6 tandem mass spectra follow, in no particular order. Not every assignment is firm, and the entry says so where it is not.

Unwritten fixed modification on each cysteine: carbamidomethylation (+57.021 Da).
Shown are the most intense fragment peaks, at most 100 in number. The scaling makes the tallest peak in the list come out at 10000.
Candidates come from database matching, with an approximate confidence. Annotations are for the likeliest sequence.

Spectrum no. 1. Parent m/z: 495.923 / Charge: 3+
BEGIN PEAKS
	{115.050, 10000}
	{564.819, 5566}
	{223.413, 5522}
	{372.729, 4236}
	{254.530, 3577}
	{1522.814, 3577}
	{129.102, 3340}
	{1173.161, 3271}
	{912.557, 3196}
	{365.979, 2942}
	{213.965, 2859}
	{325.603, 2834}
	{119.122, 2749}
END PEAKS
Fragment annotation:
564.819 → y11^2
115.050 → b2 +GG
129.102 → y1-H2O
Rank 1: GGGGEPSGELADAIKK 0.60; another sequence or form 0.40
Neutral mass: 1484.747 Da

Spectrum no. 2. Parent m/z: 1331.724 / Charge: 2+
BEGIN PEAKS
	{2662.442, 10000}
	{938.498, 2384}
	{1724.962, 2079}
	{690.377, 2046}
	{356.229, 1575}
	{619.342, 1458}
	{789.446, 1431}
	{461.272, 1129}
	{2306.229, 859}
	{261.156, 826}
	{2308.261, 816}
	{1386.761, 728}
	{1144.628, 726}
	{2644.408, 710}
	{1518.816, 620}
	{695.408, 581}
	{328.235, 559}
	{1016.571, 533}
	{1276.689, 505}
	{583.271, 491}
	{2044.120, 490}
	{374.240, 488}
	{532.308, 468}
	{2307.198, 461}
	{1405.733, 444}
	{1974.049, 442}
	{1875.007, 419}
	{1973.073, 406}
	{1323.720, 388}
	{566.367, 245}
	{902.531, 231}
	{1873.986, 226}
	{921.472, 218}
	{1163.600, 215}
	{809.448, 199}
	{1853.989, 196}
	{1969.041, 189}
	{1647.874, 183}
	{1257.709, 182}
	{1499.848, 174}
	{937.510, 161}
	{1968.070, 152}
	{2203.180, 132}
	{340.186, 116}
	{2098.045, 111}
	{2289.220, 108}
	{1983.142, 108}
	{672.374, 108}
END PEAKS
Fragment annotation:
261.156 → y3 +GGK
374.240 → y4 +L
461.272 → y5 +S
532.308 → y6 +A
619.342 → y7 +S
690.377 → y8 +A
789.446 → y9 +V
902.531 → y10 +I
1016.571 → y11 +N
1144.628 → y12 +Q
1257.709 → y13 +I
1386.761 → y14 +E
1499.848 → y15 +I
1724.962 → y17 +PQ
1853.989 → y18 +E
2307.198 → y22
356.229 → b4
566.367 → b6 +PL
695.408 → b7 +E
809.448 → b8 +N
938.498 → b9 +E
1163.600 → b11 +PQ
1276.689 → b12 +I
1405.733 → b13 +E
1518.816 → b14 +I
1873.986 → b17 +QNI
937.510 → b17^2
1973.073 → b18 +V
2044.120 → b19 +A
2289.220 → b22 +SAS
672.374 → y8-H2O
921.472 → b9-NH3
328.235 → a4
2662.442 → precursor
340.186 → int PLE
583.271 → int PLENE
Rank 1: KGGIPLENEPQIEIQNIVASASLGGK 0.99
Molecular formula: C116H196N32O39
Neutral mass: 2661.433 Da

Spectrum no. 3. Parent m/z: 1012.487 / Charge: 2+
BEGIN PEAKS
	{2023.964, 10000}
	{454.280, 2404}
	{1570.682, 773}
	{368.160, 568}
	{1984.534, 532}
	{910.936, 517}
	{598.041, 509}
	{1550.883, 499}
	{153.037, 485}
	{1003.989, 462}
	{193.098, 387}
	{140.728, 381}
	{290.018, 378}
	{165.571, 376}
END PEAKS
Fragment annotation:
454.280 → y4
368.160 → b3 +GYF
1570.682 → b13
910.936 → b15^2 +HL
193.098 → a2
1003.989 → precursor-NH3^2
2023.964 → precursor
Rank 1: GYFYGSFADRYKDHLGK 0.60; another sequence or form 0.40
Neutral mass: 2022.959 Da

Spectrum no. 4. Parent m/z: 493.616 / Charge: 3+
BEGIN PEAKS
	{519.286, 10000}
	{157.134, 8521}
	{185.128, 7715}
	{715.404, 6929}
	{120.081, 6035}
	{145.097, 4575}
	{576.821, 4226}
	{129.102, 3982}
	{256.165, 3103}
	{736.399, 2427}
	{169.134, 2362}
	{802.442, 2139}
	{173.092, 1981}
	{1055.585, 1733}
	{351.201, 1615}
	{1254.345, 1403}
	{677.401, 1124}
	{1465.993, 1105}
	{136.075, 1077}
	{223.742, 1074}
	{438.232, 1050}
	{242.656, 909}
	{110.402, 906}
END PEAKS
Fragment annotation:
519.286 → y5
715.404 → y7 +PV
802.442 → y8 +S
1055.585 → y11 +PGV
576.821 → y12^2 +P
185.128 → b2 +AL
256.165 → b3 +A
677.401 → b8
157.134 → a2
351.201 → int PPGV
438.232 → int PPGVS
Rank 1: ALAAPPGVSPVSVSAR 0.90
Molecular formula: C65H111N19O20
Neutral mass: 1477.826 Da

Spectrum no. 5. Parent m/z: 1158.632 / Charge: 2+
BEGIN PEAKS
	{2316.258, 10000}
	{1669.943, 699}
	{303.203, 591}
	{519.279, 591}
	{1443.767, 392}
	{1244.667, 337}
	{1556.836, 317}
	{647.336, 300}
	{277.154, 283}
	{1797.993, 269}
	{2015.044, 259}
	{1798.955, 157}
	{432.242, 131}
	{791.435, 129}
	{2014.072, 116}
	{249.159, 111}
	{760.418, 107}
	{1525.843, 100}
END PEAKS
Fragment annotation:
303.203 → y3 +GVK
432.242 → y4 +E
519.279 → y5 +S
647.336 → y6 +Q
760.418 → y7 +L
1525.843 → y14
277.154 → b2 +YL
791.435 → b7
1244.667 → b11
1443.767 → b13 +AQ
1556.836 → b14 +L
1669.943 → b15 +L
1797.993 → b16 +Q
2014.072 → b18 +SE
249.159 → a2
2316.258 → precursor
Rank 1: YLVGTTRPEQVAQLLQSEGVK 0.90
Molecular formula: C102H170N28O33
Neutral mass: 2315.249 Da

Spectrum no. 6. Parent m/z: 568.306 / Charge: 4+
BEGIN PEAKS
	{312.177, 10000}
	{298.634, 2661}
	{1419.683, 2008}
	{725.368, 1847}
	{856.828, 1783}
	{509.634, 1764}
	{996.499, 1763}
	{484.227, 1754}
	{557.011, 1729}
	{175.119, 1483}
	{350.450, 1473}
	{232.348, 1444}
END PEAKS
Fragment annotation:
175.119 → y1 +R
312.177 → y2 +H
484.227 → y4 +GD
725.368 → y6 +LQ
Rank 1: TRIGTGGTFKDGQIILQGDHR 0.60; another sequence or form 0.40
Neutral mass: 2269.195 Da

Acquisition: Organism: Nitrososphaera viennensis EN76. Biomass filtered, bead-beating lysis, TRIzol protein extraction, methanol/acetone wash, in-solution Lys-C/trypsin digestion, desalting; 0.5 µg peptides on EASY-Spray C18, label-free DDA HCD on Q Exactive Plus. The protein sample was treated with trypsin for digestion. Which instrument? Q Exactive Plus. Multiply charged fragments may be listed at their singly charged m/z, since the data were charge-deconvoluted.